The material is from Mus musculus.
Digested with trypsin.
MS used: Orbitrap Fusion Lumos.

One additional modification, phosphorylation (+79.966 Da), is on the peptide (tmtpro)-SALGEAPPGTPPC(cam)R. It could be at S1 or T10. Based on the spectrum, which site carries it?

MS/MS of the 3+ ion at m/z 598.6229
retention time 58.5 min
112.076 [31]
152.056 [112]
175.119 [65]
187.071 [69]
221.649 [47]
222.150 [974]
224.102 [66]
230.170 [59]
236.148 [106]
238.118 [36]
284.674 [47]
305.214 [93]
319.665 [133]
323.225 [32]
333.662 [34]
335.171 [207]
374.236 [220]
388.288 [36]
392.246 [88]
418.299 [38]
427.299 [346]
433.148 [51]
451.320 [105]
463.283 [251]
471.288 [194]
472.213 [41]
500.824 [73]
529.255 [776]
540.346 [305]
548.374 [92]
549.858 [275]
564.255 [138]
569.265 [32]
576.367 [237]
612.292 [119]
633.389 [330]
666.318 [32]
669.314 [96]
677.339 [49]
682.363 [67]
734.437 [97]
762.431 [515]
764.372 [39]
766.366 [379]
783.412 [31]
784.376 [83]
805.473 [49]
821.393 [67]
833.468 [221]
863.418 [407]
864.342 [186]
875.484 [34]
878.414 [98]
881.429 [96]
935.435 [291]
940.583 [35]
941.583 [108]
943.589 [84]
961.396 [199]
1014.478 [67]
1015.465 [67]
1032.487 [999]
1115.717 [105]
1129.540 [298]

With the modification on T10 there is a fit to b2 at 463.283, b4 at 633.389 and b5 at 762.431; with it on S1 there is not. Assigned site T10: (tmtpro)-SALGEAPPGT(ph)PPC(cam)R.

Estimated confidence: 0.99
Peak identities: 175.12 is y1 +R, 529.26 is y4 +PPC(cam), 864.34 is y7 +PGT(ph), 961.40 is y8 +P, 392.25 is b1 +(tmtpro)-S, 463.28 is b2 +A, 576.37 is b3 +L, 633.39 is b4 +G, 762.43 is b5 +E, 833.47 is b6 +A, 612.29 is y5-H3PO4, 669.31 is y6-H3PO4, 766.37 is y7-H3PO4, 863.42 is y8-H3PO4, 548.37 is a3, 734.44 is a5, 805.47 is a6, 433.15 is internal PPGT(ph), 305.21 is whole tag